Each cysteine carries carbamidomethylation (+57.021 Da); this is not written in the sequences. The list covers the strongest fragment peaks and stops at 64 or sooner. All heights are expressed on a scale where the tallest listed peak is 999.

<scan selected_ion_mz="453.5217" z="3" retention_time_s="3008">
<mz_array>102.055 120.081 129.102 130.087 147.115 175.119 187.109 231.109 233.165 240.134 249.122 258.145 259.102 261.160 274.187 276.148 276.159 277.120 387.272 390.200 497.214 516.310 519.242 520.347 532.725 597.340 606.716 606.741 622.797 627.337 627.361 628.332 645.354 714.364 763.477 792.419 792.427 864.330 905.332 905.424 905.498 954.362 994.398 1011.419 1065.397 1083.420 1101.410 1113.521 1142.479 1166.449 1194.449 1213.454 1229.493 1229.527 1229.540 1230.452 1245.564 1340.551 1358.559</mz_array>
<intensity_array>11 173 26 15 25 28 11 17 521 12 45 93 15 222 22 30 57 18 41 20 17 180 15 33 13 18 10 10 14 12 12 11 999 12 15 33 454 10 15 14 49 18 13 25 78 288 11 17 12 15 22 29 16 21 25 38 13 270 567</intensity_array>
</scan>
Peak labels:
147.115 y1
276.159 y2
1229.527 y10
277.120 b2
1083.420 b9
129.102 y1-H2O
130.087 y1-NH3
258.145 y2-H2O
864.330 y7-H2O
532.725 y9-H2O++
1194.449 b10-H2O
102.055 a1
249.122 a2
120.081 immonium F
Putative peptide: EFSLPPCVDEK and a calcium ion in place of two protons (+37.947 Da), position not fixed by the fragments
Reliability: unlikely
Precursor neutral mass: 1357.543 Da

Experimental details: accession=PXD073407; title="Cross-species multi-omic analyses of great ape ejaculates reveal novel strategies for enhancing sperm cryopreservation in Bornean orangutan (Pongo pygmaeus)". Organisms in this study: Pan troglodytes and Pongo pygmaeus. The digesting enzyme was trypsin. Instrument of acquisition: Orbitrap Fusion.